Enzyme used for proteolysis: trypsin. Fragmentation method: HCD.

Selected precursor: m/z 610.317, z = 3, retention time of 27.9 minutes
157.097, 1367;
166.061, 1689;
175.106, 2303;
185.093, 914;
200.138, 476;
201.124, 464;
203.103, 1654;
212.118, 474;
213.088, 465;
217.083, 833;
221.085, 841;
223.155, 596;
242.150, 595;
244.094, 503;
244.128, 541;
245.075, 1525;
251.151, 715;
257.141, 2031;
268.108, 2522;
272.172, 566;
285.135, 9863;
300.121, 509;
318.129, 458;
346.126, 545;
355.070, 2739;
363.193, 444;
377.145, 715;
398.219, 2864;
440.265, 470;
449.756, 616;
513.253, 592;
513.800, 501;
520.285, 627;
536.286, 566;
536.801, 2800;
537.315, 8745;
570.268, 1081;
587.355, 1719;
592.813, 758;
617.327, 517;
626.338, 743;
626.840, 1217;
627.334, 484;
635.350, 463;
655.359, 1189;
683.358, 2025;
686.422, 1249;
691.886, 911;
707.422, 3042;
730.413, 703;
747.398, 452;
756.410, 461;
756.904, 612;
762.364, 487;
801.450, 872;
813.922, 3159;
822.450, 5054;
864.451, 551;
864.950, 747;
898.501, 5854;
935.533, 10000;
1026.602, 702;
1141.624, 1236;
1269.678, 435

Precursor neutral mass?
Computed: 1827.929 Da. Method: (m/z − 1.00728) × 3.

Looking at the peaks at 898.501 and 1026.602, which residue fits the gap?
The separation is 128.101, consistent with lysine (K) at residue mass 128.095.

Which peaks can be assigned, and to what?
a2 = 175.106 | b2-H2O = 185.093 | b2 = 203.103 | b3-H2O = 300.121 | b3 = 318.129 | internal TDE = 346.126 | y8^2 = 449.756 | y9^2 = 513.800 | y5 = 587.355 | y11-H2O^2 = 626.338 | y11-NH3^2 = 626.840 | y11^2 = 635.350 | y6 = 686.422 | y12^2 = 691.886 | y13-H2O^2 = 747.398 | y13^2 = 756.410 | b14-H2O^2 = 762.364 | y7 = 801.450 | y14^2 = 813.922 | y15^2 = 864.451 | y15^2 M+1 = 864.950 | y8 = 898.501 | y9 = 1026.602 | y10 = 1141.624 | y11 = 1269.678

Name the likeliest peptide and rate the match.
TTDELQDKPDVGELIR
Estimated confidence: confident, 99%
Next best: none

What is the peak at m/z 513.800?
m/z 513.800 is due to y9^2, that is, the last 9 residues (KPDVGELIR), charge 2+.